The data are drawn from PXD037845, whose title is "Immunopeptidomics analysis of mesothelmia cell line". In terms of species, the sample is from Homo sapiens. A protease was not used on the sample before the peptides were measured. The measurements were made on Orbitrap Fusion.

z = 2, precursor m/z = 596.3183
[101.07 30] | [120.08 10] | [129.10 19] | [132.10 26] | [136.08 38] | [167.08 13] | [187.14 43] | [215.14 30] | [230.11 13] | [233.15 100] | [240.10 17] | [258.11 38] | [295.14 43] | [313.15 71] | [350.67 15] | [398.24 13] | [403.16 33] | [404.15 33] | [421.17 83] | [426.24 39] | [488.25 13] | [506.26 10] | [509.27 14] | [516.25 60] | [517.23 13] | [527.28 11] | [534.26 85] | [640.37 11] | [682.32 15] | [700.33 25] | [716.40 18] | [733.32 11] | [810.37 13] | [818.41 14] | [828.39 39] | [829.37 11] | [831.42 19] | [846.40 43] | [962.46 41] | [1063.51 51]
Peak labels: y1+ = 132.10; imm. Y = 136.08; y2-H2O+ = 215.14; a2+ = 230.11; y2+ = 233.15; b2-H2O+ = 240.10; b2+ = 258.11; PSQ-H2O internal = 295.14; PSQ internal = 313.15; b3-H2O+ = 403.16; b3-NH3+ = 404.15; b3+ = 421.17; LPSQ internal = 426.24; a4+ = 506.26; b4-H2O+ = 516.25; b4-NH3+ = 517.23; PSQIT internal = 527.28; b4+ = 534.26; y6-H2O+ = 640.37; b6-H2O+ = 700.33; a7+ = 818.41; b7-H2O+ = 828.39; b7-NH3+ = 829.37; b7+ = 846.40
Peptide call: QEYLPSQITI (almost certain)
Modified residues: none | Molecular formula: C54H86N12O18 | Calculated monoisotopic mass: 1190.6183 Da | Precursor error: +3.1 ppm | Bond coverage: 6 of 9 | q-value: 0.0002 | Protein: NFX1-type zinc finger-containing protein 1 (ZNFX1, Q9P2E3) | Neutral mass: 1190.622 Da
Apparently also in the isolation window: KTMDEVIERA/2 at m/z 596.31, with y6+ = 716.40; y7+ = 831.42; y8+ = 962.46; y9+ = 1063.51